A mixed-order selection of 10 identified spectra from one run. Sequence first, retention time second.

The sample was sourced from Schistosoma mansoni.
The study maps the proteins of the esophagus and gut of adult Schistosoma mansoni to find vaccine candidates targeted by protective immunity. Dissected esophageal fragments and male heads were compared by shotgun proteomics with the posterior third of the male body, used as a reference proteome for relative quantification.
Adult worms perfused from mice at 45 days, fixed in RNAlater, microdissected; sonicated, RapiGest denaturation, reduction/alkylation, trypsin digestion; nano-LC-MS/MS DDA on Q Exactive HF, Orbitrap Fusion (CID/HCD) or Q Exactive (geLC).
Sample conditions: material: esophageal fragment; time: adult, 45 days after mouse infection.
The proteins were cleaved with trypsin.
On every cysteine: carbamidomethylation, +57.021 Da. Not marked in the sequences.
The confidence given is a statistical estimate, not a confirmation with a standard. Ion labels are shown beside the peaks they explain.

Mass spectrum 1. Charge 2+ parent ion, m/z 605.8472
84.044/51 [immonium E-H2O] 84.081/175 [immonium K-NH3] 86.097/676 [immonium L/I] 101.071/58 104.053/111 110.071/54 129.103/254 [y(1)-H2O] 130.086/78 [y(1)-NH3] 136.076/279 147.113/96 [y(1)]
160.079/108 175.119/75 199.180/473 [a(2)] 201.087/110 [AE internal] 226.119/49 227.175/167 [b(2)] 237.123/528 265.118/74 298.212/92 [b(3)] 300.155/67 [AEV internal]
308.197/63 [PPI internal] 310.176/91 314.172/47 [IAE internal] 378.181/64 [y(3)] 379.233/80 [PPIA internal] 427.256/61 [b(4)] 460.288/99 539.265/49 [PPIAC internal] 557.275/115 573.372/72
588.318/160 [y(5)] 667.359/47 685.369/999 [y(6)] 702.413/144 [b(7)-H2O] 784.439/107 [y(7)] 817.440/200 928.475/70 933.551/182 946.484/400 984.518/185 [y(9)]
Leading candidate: LIAEVPPIACK (99%)
Apparently also in the isolation window: TYEDEITALR/2 at m/z 605.80, with 175.12 (y(1)), 265.12 (b(2)), 460.29 (y(4)), 573.37 (y(5)), 817.44 (y(7)), 946.48 (y(8))
Retention time: 46.9 min

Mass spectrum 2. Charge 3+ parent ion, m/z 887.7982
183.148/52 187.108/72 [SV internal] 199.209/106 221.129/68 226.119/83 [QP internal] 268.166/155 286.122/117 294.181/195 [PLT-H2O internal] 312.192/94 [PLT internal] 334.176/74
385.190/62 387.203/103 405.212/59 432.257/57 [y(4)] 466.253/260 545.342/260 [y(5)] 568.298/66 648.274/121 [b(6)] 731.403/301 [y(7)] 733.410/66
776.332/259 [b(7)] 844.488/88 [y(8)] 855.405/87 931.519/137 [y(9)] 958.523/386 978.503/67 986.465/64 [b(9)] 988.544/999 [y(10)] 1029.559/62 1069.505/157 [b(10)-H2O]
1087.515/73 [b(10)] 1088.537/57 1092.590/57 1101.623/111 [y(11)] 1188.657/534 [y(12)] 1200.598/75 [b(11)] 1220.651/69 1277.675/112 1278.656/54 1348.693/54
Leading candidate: GGRDFDQPLTISSVSLGSLADISGLR (99%)
Retention time: 74.0 min

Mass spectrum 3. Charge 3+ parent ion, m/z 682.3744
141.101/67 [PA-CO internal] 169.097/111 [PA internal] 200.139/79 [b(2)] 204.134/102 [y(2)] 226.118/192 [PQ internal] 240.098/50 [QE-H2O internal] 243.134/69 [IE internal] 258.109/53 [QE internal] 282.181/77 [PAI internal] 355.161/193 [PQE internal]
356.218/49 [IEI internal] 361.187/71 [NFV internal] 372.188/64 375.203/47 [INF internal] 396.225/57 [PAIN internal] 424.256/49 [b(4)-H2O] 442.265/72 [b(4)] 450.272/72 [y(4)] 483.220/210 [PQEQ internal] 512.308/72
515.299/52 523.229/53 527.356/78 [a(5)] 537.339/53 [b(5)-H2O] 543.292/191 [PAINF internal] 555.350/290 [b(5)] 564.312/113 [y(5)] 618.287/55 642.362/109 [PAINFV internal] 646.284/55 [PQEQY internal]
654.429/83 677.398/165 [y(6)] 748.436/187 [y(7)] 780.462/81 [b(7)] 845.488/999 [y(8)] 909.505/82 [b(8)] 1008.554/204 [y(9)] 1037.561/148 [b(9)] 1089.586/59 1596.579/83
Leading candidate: AKIEIPQEQYPAINFVGK (99%)
Retention time: 55.2 min

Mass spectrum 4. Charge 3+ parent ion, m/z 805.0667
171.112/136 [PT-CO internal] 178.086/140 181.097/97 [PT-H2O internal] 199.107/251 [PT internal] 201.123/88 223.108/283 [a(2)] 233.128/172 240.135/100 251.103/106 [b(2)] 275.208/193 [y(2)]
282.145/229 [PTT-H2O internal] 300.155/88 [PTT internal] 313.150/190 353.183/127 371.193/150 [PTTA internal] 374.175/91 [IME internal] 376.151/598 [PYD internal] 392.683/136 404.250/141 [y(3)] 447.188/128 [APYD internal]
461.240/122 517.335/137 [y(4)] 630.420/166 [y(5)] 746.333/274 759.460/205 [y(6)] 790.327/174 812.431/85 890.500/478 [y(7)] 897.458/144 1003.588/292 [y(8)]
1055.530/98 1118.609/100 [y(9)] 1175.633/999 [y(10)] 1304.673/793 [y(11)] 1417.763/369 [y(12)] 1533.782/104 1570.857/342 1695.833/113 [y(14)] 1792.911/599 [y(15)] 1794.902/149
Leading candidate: YSPTTAPYDIEGDIMELLEKK (99%)
Retention time: 79.9 min

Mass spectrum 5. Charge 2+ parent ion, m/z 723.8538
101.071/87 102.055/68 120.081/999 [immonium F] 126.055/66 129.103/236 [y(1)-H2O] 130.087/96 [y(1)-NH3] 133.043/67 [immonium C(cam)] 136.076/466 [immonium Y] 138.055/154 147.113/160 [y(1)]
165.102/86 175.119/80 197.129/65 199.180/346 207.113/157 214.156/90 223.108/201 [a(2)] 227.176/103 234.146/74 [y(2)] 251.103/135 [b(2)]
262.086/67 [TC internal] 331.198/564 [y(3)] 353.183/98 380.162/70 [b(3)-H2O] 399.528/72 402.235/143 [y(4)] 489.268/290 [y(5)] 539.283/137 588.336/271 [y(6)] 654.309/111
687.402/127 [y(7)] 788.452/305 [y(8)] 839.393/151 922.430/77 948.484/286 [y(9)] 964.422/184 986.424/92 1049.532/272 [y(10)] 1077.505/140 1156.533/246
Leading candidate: YSFTCTVVSAPSK (99%)
Retention time: 44.0 min

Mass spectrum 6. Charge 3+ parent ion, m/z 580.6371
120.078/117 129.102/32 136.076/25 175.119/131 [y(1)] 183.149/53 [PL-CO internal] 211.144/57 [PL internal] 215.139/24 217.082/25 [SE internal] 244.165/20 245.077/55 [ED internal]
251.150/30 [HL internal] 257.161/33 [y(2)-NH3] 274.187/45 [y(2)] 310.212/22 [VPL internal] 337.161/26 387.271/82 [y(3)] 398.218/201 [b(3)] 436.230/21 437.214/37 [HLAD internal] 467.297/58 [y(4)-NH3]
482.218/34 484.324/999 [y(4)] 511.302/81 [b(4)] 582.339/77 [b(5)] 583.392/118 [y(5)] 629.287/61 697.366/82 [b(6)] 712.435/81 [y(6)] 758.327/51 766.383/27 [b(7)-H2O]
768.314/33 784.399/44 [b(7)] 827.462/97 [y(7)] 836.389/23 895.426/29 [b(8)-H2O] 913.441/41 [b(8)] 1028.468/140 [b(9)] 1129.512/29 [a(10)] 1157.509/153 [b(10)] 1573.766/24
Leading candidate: LFHLADSEDEVPLVR (99%)
Apparently also in the isolation window: AHQVVEDGFEFFCR/3 at m/z 580.93, with 337.16 (b(3)), 436.23 (b(4)), 482.22 (y(3)), 629.29 (y(4)), 758.33 (y(5)), 836.39 (b(8))
Retention time: 56.6 min

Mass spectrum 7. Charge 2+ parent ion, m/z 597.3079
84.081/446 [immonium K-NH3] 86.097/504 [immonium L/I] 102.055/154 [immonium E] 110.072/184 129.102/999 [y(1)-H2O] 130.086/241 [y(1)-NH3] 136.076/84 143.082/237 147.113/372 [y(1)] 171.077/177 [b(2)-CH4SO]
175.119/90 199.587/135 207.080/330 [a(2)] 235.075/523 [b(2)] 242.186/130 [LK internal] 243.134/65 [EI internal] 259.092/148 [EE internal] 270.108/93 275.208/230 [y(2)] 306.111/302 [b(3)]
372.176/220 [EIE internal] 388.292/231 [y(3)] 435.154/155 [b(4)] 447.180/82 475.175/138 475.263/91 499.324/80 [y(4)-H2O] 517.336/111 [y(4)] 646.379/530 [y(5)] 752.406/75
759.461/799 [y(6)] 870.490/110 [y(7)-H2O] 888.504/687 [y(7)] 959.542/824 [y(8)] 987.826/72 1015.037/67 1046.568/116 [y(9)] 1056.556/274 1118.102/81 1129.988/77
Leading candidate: M[Oxidation]SAEIEELKK (99%)
Retention time: 24.8 min

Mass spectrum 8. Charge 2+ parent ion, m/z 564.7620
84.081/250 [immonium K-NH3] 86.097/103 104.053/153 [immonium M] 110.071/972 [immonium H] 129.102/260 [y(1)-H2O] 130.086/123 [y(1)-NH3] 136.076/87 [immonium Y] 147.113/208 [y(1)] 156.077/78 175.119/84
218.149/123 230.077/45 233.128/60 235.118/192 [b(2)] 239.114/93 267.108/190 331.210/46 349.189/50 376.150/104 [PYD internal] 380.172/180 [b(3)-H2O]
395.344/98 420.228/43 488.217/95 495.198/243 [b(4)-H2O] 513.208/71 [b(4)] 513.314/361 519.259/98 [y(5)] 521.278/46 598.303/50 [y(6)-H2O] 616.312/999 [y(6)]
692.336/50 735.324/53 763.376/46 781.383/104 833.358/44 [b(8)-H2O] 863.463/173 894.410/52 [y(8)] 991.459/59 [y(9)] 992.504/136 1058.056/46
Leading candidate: HPYDPPSGMK (99%)
Apparently also in the isolation window: HETQLTAMAK/2 at m/z 565.29, with 218.15 (y(2)), 267.11 (b(2)), 349.19 (y(3)), 420.23 (y(4)), 521.28 (y(5)), 781.38 (b(7)), 863.46 (y(8)), 992.50 (y(9))
Retention time: 24.0 min

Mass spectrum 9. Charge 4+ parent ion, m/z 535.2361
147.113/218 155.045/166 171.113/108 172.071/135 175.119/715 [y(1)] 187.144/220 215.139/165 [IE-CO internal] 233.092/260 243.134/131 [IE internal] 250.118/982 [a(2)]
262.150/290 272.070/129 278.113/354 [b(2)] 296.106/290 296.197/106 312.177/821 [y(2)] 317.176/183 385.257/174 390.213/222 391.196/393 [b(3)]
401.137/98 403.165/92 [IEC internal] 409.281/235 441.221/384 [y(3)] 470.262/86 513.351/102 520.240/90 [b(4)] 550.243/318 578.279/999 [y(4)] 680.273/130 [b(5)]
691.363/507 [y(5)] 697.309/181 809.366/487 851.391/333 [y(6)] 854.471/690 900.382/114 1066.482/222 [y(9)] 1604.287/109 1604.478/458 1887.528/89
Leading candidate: NYIECYQTGGTCIHEHR (99%)
Retention time: 32.2 min

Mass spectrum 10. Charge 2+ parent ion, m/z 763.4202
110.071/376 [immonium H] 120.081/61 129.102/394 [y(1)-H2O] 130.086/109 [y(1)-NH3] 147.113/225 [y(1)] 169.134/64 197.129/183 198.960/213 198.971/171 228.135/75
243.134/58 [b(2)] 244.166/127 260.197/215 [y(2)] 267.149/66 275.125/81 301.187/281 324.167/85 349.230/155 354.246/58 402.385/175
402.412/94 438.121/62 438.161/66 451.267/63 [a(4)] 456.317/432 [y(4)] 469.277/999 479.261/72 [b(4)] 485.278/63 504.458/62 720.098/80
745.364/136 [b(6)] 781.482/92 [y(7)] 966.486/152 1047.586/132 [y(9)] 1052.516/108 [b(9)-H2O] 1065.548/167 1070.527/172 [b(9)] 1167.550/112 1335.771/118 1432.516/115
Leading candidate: EIVHHEPEVPVIK (99%)
Retention time: 34.6 min